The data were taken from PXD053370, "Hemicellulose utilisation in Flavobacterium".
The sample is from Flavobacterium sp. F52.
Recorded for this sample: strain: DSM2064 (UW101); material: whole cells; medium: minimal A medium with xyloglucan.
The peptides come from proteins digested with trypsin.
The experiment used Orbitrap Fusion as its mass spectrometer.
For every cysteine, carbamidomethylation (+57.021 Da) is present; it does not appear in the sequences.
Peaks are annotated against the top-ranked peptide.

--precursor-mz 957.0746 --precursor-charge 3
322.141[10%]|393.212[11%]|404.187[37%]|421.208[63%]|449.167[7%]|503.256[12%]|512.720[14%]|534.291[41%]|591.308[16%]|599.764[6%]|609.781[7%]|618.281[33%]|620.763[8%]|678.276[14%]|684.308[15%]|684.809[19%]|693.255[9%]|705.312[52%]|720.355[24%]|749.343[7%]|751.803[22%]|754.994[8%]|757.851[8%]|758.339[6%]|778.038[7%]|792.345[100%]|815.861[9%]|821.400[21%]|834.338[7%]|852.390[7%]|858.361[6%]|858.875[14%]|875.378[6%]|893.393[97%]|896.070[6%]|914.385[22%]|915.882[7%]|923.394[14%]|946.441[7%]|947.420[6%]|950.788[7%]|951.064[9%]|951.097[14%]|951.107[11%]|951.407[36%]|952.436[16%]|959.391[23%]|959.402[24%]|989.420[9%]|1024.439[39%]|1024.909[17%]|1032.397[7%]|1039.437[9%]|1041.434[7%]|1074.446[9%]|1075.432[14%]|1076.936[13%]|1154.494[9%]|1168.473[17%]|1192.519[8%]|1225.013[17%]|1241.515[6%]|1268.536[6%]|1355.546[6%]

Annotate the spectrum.
y3 +DNR (404.187) | y4 +V (503.256) | y5 +D (618.281) | y6 +S (705.312) | y7 +S (792.345) | y8 +T (893.393) | y9 +M (1024.439) | y9^2+ (512.720) | y11^2+ +SE (620.763) | y12 +D (1355.546) | y12^2+ (678.276) | y13^2+ +F (751.803) | y15^2+ +NV (858.361) | y16^2+ +D (915.882) | y17^2+ +S (959.391) | y18^2+ +M (1024.909) | y19^2+ +T (1075.432) | y21^2+ +GE (1168.473) | y22^2+ +I (1225.013) | b3 +SYA (322.141) | b4 +V (421.208) | b5 +I (534.291) | b6 +G (591.308) | b7 +E (720.355) | b8 +T (821.400) | b9 +M (952.436) | b11 +SD (1154.494) | b12 +N (1268.536) | y8-H2O (875.378) | a4 (393.212) | p-H2O^3+ (951.064) | p-NH3^3+ (951.407) | internal ETMS (449.167)

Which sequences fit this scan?
SYAVIGETMSDNVFDSEMTSSDVDNR (0.99)